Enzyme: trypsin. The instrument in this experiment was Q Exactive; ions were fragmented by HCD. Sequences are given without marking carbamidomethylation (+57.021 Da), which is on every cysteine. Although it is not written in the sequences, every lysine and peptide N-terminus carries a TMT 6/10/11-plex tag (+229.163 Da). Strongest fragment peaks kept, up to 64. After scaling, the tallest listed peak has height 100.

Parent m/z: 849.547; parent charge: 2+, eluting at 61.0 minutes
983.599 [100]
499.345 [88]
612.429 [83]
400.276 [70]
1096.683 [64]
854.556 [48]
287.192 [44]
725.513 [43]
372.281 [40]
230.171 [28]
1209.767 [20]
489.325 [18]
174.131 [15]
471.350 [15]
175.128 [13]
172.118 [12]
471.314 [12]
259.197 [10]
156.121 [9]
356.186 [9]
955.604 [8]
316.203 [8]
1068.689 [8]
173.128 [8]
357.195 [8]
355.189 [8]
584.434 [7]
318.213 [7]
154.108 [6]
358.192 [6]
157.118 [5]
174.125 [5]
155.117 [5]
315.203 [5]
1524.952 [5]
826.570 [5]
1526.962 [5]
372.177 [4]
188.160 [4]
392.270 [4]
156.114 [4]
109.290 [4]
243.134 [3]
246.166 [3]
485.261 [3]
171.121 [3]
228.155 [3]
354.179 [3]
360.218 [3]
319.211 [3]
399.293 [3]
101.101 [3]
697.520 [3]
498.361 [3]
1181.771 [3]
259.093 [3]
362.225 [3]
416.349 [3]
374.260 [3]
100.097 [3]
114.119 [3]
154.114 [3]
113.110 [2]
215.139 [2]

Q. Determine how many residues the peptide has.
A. Residue count: 11.

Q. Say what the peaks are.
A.
mz,ion
983.60,b7
499.35,b3
612.43,b4
400.28,b2
1096.68,b8
854.56,b6
287.19,b1
725.51,b5
372.28,a2
230.17,whole tag
1209.77,b9
489.33,y2
471.35,a3
471.31,y2-18
259.20,a1
955.60,a7
1068.69,a8
584.43,a4
372.18,internal-LEE
243.13,internal-LE
485.26,internal-LLEE
697.52,a5
1181.77,a9
259.09,internal-EE
215.14,internal-LE-28

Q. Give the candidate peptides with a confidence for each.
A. GIVLLEELLP(+15.99)K [90%]

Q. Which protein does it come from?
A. Mitochondrial fission 1 protein (Fis1, Q9CQ92), residues 54 to 64.